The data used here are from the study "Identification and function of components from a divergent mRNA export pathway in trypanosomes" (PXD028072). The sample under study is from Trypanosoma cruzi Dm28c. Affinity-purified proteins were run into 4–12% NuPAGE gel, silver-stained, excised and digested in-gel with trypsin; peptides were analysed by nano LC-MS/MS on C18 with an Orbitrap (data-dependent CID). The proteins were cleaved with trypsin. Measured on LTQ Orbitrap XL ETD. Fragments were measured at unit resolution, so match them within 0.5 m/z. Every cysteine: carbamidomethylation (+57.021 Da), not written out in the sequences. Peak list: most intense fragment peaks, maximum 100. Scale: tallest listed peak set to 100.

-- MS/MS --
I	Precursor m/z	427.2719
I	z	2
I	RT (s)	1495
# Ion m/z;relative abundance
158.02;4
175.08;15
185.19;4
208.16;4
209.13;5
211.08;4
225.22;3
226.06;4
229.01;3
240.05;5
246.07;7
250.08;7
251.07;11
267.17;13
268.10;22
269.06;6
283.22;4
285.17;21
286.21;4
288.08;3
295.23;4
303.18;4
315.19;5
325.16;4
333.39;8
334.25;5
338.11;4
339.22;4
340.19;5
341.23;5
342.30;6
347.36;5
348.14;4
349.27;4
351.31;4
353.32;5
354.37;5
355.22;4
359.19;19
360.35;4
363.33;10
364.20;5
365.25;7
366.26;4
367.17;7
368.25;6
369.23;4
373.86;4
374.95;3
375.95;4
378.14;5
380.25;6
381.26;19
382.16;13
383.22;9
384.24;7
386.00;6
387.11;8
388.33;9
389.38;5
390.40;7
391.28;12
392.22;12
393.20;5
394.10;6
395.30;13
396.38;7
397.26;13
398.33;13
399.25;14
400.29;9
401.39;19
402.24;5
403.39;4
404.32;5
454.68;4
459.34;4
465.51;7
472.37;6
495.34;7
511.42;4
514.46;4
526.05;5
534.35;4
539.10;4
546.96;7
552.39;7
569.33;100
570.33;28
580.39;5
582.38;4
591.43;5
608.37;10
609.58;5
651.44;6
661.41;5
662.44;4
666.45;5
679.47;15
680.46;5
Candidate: QRPIIAR, 0.99
Modifications: none | Precursor error: -0.1 ppm | Explained intensity: 38% | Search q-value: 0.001 | From protein: Flagellum targeting protein kharon1 (TCDM_03483, V5B3K7) | Species: Trypanosoma cruzi | Measured neutral mass: 852.529 Da | Residues whose order the peaks leave open: none
Fragment ions: y1 175.08; y2 246.07; b2-H2O 267.17; b2-NH3 268.10; b2 285.17; y3 359.19; y3 M+1 360.35; y6 2+ 363.33; b3-NH3 365.25; b3 382.16; b4 495.34; y5 569.33; y5 M+1 570.33; b5 608.37; b6-H2O 661.41; b6 679.47; b6 M+1 680.46